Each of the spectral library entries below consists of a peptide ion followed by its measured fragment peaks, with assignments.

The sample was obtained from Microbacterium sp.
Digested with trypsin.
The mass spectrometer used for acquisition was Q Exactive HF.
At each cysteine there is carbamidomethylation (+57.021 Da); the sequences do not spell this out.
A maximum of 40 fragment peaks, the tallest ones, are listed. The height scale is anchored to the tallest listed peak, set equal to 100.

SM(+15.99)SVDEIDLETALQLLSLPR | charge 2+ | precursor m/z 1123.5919
175.120 (13.7) y1
235.075 (40.4) b2
263.289 (7.4)
272.172 (47.6) y2
304.095 (9.6) b3-H2O
322.104 (9.7) b3
385.255 (10.8) y3
403.167 (12.1) b4-H2O
452.229 (8.9)
472.288 (39.3) y4
585.371 (14.5) y5
698.455 (15.1) y6
826.515 (11.4) y7
939.599 (12.2) y8
1010.638 (12.4) y9
1111.682 (40.6) y10
1240.731 (38.9) y11
1353.795 (35.9) y12
1468.844 (100.0) y13
1581.930 (29.2) y14
1710.959 (10.1) y15
1825.985 (41.3) y16
Assignment confidence: 0.90

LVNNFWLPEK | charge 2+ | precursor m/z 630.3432
87.056 (3.5) imm(N)
120.081 (12.2) imm(F)
129.102 (8.1) y1-H2O
130.086 (6.8) y1-NH3
147.113 (18.3) y1
159.092 (8.7) imm(W)
184.072 (3.9)
185.165 (100.0) a2
199.108 (6.3) PE-CO internal
212.067 (4.3)
213.160 (26.8) b2
214.119 (4.3) VN internal
219.150 (5.5)
227.103 (14.7) PE internal
229.093 (13.8) NN internal
258.144 (5.9) y2-H2O
262.119 (3.3) NF internal
276.156 (8.5) y2
327.203 (4.0) b3
334.155 (3.2) FW internal
337.187 (3.1)
355.197 (5.5) y3-H2O
373.208 (95.9) y3
376.161 (23.0) NNF internal
424.219 (3.7) b4-NH3
448.197 (6.7) NFW internal
486.292 (20.3) y4
543.294 (3.9)
545.216 (3.9)
562.241 (9.9) NNFW internal
571.285 (3.6) b5-NH3
658.302 (4.4)
672.372 (13.7) y5
675.327 (8.4)
819.441 (9.8) y6
933.485 (8.1) y7
1013.489 (3.6)
1030.506 (5.5) y8-NH3
1047.525 (27.3) y8
1146.590 (3.6) y9
Assignment confidence: 0.99

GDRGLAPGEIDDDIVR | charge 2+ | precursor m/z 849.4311
129.102 (76.8)
130.087 (10.7)
147.113 (12.1)
175.119 (100.0) y1
220.911 (11.3)
260.198 (13.9)
329.157 (19.0) b3
331.235 (19.0)
387.273 (94.8) y3
502.301 (54.3) y4
544.276 (11.0)
570.298 (17.5) b6
617.328 (50.2) y5
853.411 (13.8) b9
1081.532 (44.9) b11
1108.555 (15.7)
1128.559 (59.2) y10
1196.552 (37.0) b12
1311.583 (53.2) b13
1369.698 (12.2) y13
1424.688 (12.1) b14
1523.707 (11.1) b15
Assignment confidence: 0.99